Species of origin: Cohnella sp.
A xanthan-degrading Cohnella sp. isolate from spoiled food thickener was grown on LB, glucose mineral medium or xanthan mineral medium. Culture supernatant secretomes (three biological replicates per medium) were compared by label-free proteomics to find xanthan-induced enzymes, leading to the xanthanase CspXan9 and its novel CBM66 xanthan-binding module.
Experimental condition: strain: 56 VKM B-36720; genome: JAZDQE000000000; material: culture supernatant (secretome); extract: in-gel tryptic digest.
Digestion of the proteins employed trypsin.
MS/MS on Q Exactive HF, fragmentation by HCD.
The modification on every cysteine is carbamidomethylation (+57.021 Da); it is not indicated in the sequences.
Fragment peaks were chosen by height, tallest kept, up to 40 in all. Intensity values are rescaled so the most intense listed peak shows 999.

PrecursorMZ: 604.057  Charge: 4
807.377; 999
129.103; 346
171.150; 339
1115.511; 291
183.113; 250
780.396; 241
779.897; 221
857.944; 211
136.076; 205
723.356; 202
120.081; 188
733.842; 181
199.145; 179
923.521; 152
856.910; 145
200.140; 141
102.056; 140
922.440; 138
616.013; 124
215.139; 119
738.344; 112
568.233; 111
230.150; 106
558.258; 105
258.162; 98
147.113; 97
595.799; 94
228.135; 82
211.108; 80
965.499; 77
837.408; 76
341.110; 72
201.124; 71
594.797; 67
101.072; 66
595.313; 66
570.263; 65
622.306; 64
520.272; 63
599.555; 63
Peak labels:
* 570.263 = y4
* 1115.511 = y9
* 558.258 = y9^2+
* 622.306 = y10^2+
* 228.135 = b2
* 857.944 = b16^2+
* 211.108 = b2-17
* 568.233 = b5-18
* 738.344 = b7-18
* 837.408 = b8-18
* 101.072 = a1
* 200.140 = a2
* 102.056 = immonium E
* 120.081 = immonium F
Sequence: QVEDNLGVLAMKPFTAEEHER (strong)
Molecular formula: C104H165N29O35S; Theoretical neutral mass: 2412.1744 Da; Matched intensity: 27%; Cleavages seen: 5 of 20; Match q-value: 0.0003; Protein: Aldo/keto reductase (KB449_23065, A0ABT6TM01); Position in protein: 290-310; Precursor neutral mass: 2412.199 Da